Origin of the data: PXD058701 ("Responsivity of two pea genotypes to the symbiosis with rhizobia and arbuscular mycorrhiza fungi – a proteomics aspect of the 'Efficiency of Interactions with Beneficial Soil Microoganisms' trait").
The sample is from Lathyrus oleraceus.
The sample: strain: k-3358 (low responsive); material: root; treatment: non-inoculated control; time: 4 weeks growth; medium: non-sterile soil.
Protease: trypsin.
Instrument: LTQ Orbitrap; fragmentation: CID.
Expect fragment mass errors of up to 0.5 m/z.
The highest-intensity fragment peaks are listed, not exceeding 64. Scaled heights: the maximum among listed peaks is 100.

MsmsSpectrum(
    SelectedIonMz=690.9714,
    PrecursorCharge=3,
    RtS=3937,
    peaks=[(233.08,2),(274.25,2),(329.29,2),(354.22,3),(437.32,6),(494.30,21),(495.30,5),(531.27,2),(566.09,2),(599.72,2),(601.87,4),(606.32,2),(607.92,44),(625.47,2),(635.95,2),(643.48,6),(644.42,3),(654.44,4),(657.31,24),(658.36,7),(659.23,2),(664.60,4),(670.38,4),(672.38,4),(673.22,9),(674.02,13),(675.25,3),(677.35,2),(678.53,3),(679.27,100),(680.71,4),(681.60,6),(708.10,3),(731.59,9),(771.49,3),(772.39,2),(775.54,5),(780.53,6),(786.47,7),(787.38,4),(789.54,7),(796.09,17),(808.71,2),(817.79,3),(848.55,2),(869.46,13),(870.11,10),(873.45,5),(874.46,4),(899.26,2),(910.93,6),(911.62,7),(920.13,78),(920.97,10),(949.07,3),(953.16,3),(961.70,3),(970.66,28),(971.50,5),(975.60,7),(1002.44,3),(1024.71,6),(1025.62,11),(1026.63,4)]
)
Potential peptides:
1. MTTFEDSEKESEYGYVR 0.99
Mods: none
Calculated mass: 2069.8888 Da
Bonds covered: 13 of 16
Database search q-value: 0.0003
Neutral mass: 2069.892 Da
Residues the ladder does not order: S7-K9, G14-Y15
Explained peaks:
233.08 → b2
274.25 → y2
494.30 → y4
495.30 → y4 isotope
607.92 → y15-18^3
643.48 → b11^2
657.31 → y5
658.36 → y5 isotope
674.02 → y11^2
731.59 → y12^2
786.47 → y6
787.38 → y6 isotope
789.54 → b13^2
796.09 → y13^2
869.46 → y14^2
873.45 → y7
874.46 → y7 isotope
920.13 → y15^2
949.07 → b16^2
970.66 → y16^2
1002.44 → y8